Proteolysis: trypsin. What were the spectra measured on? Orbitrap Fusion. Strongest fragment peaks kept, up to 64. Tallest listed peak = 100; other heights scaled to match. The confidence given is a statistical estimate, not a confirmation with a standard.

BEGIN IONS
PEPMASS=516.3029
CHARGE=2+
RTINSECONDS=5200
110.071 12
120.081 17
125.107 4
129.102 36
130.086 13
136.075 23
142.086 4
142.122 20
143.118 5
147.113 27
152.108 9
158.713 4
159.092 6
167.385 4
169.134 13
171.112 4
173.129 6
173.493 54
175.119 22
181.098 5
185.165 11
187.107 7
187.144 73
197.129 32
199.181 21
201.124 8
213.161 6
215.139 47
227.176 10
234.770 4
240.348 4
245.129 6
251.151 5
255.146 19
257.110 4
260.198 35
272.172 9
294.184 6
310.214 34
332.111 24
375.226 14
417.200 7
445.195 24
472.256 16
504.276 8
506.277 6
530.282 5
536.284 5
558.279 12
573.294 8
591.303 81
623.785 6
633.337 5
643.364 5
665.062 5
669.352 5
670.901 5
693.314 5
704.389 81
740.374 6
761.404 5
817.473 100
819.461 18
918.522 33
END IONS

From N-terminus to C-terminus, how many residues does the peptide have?
Peptide length = 9 residues.

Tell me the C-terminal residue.
Lysine [K].

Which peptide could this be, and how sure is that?
- LTLISEDIK 0.99

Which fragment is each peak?
m/z 129.102: y1-18
m/z 130.086: y1-17
m/z 147.113: y1
m/z 173.129: internal IS-28
m/z 187.144: a2
m/z 197.129: b2-18
m/z 199.181: internal LI-28
m/z 201.124: internal IS
m/z 215.139: b2
m/z 227.176: internal LI
m/z 260.198: y2
m/z 310.214: b3-18
m/z 332.111: internal SED
m/z 375.226: y3
m/z 445.195: internal ISED
m/z 504.276: y4
m/z 573.294: y5-18
m/z 591.303: y5
m/z 704.389: y6
m/z 817.473: y7
m/z 918.522: y8